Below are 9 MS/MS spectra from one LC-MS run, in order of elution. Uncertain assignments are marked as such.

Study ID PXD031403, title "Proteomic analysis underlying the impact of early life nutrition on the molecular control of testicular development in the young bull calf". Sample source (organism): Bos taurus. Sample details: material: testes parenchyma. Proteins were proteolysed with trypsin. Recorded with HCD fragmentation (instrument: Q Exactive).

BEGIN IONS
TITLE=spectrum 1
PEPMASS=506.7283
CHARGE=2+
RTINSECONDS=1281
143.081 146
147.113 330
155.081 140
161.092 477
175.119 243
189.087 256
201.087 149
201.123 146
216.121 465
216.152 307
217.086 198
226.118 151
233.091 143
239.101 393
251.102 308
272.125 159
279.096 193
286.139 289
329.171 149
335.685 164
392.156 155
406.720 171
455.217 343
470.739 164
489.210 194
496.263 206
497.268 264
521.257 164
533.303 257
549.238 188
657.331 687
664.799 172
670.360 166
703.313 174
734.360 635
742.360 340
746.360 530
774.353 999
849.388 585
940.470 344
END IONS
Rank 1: YDNRPGAYG (very high, 99%)
Matched intensity: 36%
Backbone bonds with an ion: 5 of 8
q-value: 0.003
Protein match: RNA binding motif protein 3 (RBM3, F6RBQ9)
Position in protein: 117-125
Peak assignments: int(PGA) 226.118; y2 239.101; a2 251.102; b2 279.096; b4 549.238; b6 703.313; y7 734.360; a7 746.360; b7 774.353; y8 849.388

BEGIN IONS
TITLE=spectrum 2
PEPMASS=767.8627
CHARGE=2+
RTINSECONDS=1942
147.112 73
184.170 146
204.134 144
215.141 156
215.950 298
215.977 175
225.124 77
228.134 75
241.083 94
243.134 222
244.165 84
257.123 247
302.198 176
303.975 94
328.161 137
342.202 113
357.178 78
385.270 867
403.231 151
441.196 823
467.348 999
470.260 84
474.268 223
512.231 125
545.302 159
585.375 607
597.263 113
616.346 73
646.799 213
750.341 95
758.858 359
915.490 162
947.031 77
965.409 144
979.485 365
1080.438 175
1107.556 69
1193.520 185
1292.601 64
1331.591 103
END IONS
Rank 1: ELVLDN[+0.9840]C[+57.0215]RSNEGK (low, 50%) / ELVLDNC[+57.0215]RSN[+0.9840]EGK (very low, 35%) / another sequence or form (very low, 15%)
Protein match: Acidic leucine-rich nuclear phosphoprotein 32 family member A (ANP32A, P51122)
Position in protein: 21-33
Peak assignments (first sequence): y1 147.112; y2 204.134; a2 215.141; b2-H2O 225.124; b2 243.134; b3 342.202; y10^2 597.263; y11^2 646.799; precursor-H2O^2 758.858; y8 965.409; y9 1080.438; y10 1193.520; b11 1331.591

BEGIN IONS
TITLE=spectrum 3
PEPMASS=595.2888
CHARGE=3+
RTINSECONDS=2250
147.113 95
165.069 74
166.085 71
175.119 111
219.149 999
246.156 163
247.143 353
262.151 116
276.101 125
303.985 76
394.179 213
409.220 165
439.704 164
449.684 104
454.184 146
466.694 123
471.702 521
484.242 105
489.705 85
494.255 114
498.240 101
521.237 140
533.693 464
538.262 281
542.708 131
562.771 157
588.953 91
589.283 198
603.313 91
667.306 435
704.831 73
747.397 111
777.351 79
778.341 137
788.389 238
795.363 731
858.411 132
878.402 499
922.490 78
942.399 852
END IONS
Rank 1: C[+57.0215]EELRGLHGQLDEAR at M+1 (moderate, 80%) / another sequence or form (very low, 20%)
Peak assignments: y1 175.119; y2 246.156; b8^2 498.240; precursor-H2O^3 588.953; precursor-NH3^3 589.283; y5 603.313; b12^2 704.831; y13^2 747.397; y7 788.389; b7 858.411

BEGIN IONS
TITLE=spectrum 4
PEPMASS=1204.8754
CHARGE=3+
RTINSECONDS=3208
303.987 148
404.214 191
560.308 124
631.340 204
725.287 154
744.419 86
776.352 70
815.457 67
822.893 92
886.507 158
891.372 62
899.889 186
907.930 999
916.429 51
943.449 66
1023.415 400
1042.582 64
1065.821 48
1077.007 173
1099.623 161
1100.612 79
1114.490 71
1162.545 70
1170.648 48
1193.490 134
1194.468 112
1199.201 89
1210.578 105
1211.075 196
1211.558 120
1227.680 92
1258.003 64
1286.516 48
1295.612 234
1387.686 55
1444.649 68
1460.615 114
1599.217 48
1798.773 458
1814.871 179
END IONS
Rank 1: GSEGSP[+15.9949]GHP[+15.9949]GQP[+15.9949]GPP[+15.9949]GPP[+15.9949]GAP[+15.9949]GPC[+57.0215]C[+57.0215]GAGGVAAIAGVGAEK (very low, 30%) / another sequence or form (moderate, 70%)
Peak assignments: y4 404.214; y6 560.308; y7 631.340; b8 725.287; y8 744.419; y9 815.457; y18^2 822.893; y10 886.507; b20-NH3^2 891.372; b20^2 899.889; y20^2 907.930; y21^2 943.449; b11 1023.415; y12 1042.582; y24^2 1077.007; y13 1099.623; y14 1170.648; b13 1193.490; precursor-NH3^3 1199.201; y27^2 1210.578; y27^2 iso1 1211.075; y15 1227.680; y29^2 1295.612; y16 1387.686; y32^2 1444.649; b16 1460.615; b20 1798.773; y20 1814.871

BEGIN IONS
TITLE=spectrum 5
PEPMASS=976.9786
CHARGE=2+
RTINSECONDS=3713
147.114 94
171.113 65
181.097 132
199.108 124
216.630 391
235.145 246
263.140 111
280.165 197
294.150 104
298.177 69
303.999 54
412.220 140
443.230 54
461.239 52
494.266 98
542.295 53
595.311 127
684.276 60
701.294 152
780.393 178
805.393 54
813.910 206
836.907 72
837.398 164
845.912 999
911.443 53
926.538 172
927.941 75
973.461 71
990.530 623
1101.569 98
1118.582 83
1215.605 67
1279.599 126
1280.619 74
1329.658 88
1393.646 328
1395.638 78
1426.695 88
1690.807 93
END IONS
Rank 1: VYPTVNC[+57.0215]Q[+0.9840]PLGQTSLM[+15.9949]K (low, 55%) / VYPTVN[+0.9840]C[+57.0215]QPLGQTSLM[+15.9949]K (low, 45%)
Peak assignments (first sequence): y1 147.114; int(LG) 171.113; int(PT-H2O) 181.097; int(PT) 199.108; a2 235.145; b2 263.140; int(PTV-H2O) 280.165; y2 294.150; int(PTV) 298.177; int(PTVN) 412.220; b4-H2O 443.230; b4 461.239; y4 494.266; b5-H2O 542.295; y5 595.311; int(PTVNC[+57.0215]Q[+0.9840]) 701.294; y7 780.393; y15-CH4SO^2 813.910; y15-H2O^2 836.907; y15-NH3^2 837.398; y15^2 845.912; y9-CH4SO 926.538; y9 990.530; y10-H2O 1101.569; y11-CH4SO 1215.605; y11 1279.599; y12 1393.646; y15 1690.807

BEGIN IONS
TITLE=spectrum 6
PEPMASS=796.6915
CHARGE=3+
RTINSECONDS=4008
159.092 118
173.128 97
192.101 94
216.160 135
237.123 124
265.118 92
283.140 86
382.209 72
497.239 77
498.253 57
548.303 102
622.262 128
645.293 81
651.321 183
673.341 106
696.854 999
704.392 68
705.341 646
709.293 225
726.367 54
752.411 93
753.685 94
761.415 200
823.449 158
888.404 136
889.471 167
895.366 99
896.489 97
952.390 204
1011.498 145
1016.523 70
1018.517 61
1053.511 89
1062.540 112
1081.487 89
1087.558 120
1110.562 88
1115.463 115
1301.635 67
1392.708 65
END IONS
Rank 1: LTESP[+15.9949]C[+57.0215]ALVASQYGWSGNM[+15.9949]ER (very low, 35%) / another sequence or form (moderate, 65%)
Peak assignments: imm. W 159.092; y5 622.262; y6-CH4SO 645.293; y6 709.293; b8 888.404; y7 895.366; y8 952.390; y9 1115.463

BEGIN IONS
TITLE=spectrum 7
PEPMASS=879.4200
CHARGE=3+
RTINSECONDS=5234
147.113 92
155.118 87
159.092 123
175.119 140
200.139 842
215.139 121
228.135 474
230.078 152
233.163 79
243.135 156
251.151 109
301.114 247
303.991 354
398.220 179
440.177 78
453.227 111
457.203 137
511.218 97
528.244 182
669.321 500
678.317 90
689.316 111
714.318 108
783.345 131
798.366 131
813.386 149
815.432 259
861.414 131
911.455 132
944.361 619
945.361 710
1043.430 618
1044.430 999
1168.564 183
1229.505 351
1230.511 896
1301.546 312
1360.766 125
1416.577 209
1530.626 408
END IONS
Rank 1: IEGGNGN[+0.9840]VATQQNALEQLEPDYFK (low, 40%) / IEGGN[+0.9840]GNVATQQNALEQLEPDYFK (very low, 25%) / IEGGNGNVATQQN[+0.9840]ALEQLEPDYFK (very low, 10%) / IEGGNGNVATQQ[+0.9840]NALEQLEPDYFK (very low, 5%) / another sequence or form (very low, 20%)
Peak assignments (first sequence): y1 147.113; a2 215.139; b2 243.135; b6-NH3 511.218; b6 528.244; y5 669.321; y6 798.366; b9 813.386; y7 911.455; y9 1168.564

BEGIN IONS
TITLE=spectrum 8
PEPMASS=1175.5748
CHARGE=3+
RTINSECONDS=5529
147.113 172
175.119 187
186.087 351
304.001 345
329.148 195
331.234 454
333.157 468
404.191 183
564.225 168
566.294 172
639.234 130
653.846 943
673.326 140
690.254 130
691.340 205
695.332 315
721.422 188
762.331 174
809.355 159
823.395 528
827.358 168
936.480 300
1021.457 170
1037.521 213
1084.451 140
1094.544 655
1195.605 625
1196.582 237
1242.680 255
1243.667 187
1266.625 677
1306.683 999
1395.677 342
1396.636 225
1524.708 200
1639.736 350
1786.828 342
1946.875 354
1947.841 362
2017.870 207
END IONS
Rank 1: GQYQTLSQDPNSLSNLDQDLPNNM[+15.9949]IYQVAIK at M+1 (low, 50%) / GQYQTLSQDPNSLSNLDQDLP[+15.9949]NNMIYQVAIK at M+1 (very low, 10%) / another sequence or form (low, 40%)
Peak assignments (first sequence): y1 147.113; b2 186.087; y3 331.234; y11^2 653.846; b6-H2O 673.326; b6 691.340; y6 721.422; b9 1021.457; y18-H2O^2 1037.521; y19-NH3^2 1094.544; y11-CH4SO 1242.680; y11 1306.683

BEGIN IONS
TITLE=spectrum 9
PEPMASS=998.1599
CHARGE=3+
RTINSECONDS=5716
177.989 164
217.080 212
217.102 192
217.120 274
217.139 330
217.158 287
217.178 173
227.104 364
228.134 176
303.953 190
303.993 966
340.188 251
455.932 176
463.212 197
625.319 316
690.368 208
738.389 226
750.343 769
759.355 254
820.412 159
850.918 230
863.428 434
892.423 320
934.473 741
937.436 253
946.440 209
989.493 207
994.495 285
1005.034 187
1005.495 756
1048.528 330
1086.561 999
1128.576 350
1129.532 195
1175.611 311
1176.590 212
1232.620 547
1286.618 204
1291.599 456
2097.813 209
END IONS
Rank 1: APAC[+57.0215]HLLGEVQDPELEGGLAAISAC[+57.0215]DGLK at M+1 (high, 90%)
Matched intensity: 47%
Backbone bonds with an ion: 12 of 28
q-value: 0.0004
Protein match: A disintegrin and metalloproteinase with thrombospondin motifs 7 (ADAMTS7, F1N2M2)
Position in protein: 125-153
Peak assignments: int(PE) 227.104; int(VQ) 228.134; int(PEL) 340.188; y7 750.343; b14^2 759.355; b8 820.412; y17^2 850.918; y8 863.428; y9 934.473; b18^2 937.436; y10 1005.495; b10 1048.528; y12 1175.611; b11 1176.590; y13 1232.620; b12 1291.599